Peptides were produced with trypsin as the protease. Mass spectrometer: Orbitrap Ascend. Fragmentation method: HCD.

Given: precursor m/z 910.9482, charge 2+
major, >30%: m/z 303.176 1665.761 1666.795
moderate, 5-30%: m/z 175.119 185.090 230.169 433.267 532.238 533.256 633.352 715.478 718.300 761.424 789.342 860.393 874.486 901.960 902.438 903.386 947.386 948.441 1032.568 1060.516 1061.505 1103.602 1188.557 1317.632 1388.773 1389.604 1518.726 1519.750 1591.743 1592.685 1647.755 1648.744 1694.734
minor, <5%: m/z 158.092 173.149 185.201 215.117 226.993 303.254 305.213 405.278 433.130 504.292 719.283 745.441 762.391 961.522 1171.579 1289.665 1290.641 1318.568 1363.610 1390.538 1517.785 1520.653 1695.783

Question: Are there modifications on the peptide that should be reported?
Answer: Yes, record a TMTpro tag on the N-terminus.

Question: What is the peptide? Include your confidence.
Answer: [TMTpro]-QAEQLSAAGEGGDAGR
Certainty: very high, 99%

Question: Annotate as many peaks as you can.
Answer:
y1-NH3+ 158.092
y1+ 175.119
y2-NH3+ 215.117
y3+ 303.176
tag ion 305.213
a1+ 405.278
b1+ 433.267
y6+ 532.238
b3+ 633.352
y8+ 718.300
b4+ 761.424
y9+ 789.342
y10+ 860.393
b5+ 874.486
parent-H2O++ 901.960
parent-NH3++ 902.438
b6+ 961.522
b7+ 1032.568
y12+ 1060.516
b8+ 1103.602
y13+ 1188.557
b10+ 1289.665
b13+ 1518.726

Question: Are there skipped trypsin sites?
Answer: None were missed.

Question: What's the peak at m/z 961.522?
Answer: The identity of the m/z 961.522 peak is b6+: the first 6 residues (QAEQLS), charge 1+.

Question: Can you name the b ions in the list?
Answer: b1, b3, b4, b5, b6, b7, b8, b10 and b13.

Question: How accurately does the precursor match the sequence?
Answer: Against the calculated m/z of 910.9565, the error is -9.1 ppm.